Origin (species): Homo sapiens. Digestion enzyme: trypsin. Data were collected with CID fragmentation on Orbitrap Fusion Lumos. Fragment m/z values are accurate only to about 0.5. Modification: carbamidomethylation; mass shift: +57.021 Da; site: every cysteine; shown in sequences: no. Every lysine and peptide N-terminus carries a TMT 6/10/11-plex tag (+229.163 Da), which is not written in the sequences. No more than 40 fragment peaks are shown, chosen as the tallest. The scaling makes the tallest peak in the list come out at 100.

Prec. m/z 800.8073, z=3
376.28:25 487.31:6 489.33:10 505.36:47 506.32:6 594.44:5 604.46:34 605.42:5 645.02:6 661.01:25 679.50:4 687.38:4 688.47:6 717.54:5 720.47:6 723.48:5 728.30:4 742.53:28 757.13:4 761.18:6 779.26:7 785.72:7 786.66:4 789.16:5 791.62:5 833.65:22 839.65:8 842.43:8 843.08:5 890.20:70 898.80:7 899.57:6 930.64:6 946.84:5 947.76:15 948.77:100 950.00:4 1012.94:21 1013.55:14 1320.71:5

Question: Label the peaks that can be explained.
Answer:
376.28	y1
505.36	y2
604.46	y3
717.54	y4
720.47	b4
930.64	b6
1320.71	b9
661.01	b9 2+
742.53	b10 2+
842.43	b12 2+
948.77	b14 2+
1012.94	b15 2+
487.31	y2-H2O
833.65	b12-H2O 2+
890.20	b13-H2O 2+
506.32	y2 13C

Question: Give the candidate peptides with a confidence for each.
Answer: LIYTPIFNEYISLVEK
Reliability: firm
Lower-ranked matches: none close